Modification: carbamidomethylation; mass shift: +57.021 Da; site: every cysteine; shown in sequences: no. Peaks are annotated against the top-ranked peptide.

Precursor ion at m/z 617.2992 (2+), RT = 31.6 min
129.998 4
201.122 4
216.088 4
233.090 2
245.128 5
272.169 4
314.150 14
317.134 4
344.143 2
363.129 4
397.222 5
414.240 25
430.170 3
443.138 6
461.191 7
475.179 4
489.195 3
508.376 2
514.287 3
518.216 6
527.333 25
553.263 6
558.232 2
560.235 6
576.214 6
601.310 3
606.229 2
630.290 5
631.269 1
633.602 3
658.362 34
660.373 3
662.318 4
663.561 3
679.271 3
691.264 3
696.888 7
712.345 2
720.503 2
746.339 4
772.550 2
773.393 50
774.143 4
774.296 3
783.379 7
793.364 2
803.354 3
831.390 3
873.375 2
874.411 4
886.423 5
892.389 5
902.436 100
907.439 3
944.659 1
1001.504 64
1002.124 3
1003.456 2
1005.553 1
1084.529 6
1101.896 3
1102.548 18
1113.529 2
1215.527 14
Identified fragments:
272.169: y2+
414.240: y4+
527.333: y5+
658.362: y6+
773.393: y7+
902.436: y8+
1001.504: y9+
1102.548: y10+
233.090: b2+
397.222: y4-NH3+
1084.529: y10-H2O+
314.150: b3-H2O+
873.375: b8-H2O+
201.122: internal TV
245.128: internal ML
344.143: internal VED
475.179: internal VEDM
489.195: internal EDML
First choice: MTVEDMLAAPR
Confidence: 99%
Mods: none; Chemical formula: C51H88N14O17S2; Mass error: -4.4 ppm; Explained intensity: 68%; Bonds covered: 8 of 10; From protein: Dipeptidyl-peptidase V (PDIGIT_LOCUS10922, A0A9W4XXH6); Position in protein: 20-30; Measured neutral mass: 1232.584 Da; Cleavage: one end was not made by the enzyme

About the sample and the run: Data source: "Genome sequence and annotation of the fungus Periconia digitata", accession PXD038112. The sample was obtained from Periconia digitata. Sample details: strain: Y3 (CNCM I-4278); material: mycelium. Cleaved with trypsin. Instrument of acquisition: timsTOF Pro.